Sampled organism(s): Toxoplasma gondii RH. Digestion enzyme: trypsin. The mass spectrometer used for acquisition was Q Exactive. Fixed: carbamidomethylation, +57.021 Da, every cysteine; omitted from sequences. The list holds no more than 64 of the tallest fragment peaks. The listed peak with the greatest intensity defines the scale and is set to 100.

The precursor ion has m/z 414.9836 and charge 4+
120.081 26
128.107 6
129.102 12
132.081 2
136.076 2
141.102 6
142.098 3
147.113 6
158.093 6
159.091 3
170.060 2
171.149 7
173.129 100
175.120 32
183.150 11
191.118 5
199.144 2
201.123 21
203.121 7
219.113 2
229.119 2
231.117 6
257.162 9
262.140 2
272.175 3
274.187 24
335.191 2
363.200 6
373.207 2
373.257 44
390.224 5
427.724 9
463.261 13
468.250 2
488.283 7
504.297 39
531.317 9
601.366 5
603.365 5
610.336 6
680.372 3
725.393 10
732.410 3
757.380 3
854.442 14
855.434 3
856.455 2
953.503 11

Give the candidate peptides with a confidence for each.
SLPIRKDDEVMVVR (very high, 99%)

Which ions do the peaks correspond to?
175.12 (y1), 274.19 (y2), 373.26 (y3), 504.30 (y4), 603.37 (y5), 732.41 (y6), 680.37 (y11(2+)), 201.12 (b2), 463.26 (b8(2+)), 158.09 (y1-NH3), 257.16 (y2-NH3), 173.13 (a2), 171.15 (int. VV-CO), 199.14 (int. VV), 203.12 (int. VM-CO), 229.12 (int. EV), 231.12 (int. VM), 725.39 (int. PIRKDD)

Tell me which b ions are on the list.
b2 and b8.